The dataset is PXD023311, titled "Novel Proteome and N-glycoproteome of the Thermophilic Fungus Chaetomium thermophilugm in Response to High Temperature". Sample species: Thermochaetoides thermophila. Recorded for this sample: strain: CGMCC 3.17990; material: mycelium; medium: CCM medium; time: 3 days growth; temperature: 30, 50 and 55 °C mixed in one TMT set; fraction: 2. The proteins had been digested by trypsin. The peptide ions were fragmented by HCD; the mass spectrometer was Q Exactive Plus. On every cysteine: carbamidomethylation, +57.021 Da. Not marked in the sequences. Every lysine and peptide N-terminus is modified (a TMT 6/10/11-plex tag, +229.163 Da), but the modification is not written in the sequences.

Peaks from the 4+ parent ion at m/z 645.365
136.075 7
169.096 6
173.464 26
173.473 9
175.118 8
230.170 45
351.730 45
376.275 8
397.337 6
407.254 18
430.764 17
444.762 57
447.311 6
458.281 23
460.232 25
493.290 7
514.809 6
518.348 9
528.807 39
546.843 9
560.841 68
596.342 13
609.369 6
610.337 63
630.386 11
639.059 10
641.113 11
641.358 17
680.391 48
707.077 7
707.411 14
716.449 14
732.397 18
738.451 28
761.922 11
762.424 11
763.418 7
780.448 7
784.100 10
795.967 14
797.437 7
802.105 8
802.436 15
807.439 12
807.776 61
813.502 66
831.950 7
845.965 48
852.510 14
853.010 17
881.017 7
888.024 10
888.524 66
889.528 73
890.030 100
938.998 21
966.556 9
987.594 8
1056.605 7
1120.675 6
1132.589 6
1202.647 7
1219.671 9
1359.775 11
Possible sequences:
1) KDGEPAYPFQAVKPMGR - 0.99
Modifications: only the fixed ones
Calculated monoisotopic mass: 2577.4346 Da
Intensity explained: 53%
Backbone bonds with an ion: 10 of 16
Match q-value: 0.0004
Protein: Mitochondrial genome maintenance protein MGM101 (CTHT_0044670, G0S960)
Protein positions: 431-447
Measured neutral mass: 2577.431 Da
Stretches of unproven order: K1-D2, G3-E4, P8-F9, V12-K13, P14-G16
Labelled peaks: {"136.075": "imm Y", "169.096": "internal PA", "175.118": "y1", "230.170": "tag ion", "351.730": "b2(2+)", "444.762": "b4(2+)", "460.232": "y4", "493.290": "b5(2+)", "528.807": "b6(2+)", "610.337": "b7(2+)", "641.113": "precursor-NH3(4+)", "641.358": "precursor-NH3(4+)+i", "680.391": "y10(2+)", "707.077": "b13(3+)", "707.411": "b13(3+)+i", "732.397": "b9(2+)", "761.922": "y11(2+)", "762.424": "y11(2+)+i", "797.437": "y12(2+)", "802.105": "b16(3+)", "802.436": "b16(3+)+i", "831.950": "b11(2+)", "845.965": "y13(2+)", "888.524": "b4", "889.528": "b4+i", "938.998": "y15(2+)", "987.594": "y7", "1056.605": "b6", "1219.671": "b7", "1359.775": "y10"}
Likely co-fragmented peptide: LDGTFKPPTAAK (3+), giving y1 376.275, y2 447.311, b2 458.281, y3 518.348, y5 716.449, b5 763.418, y6 813.502, b6 1120.675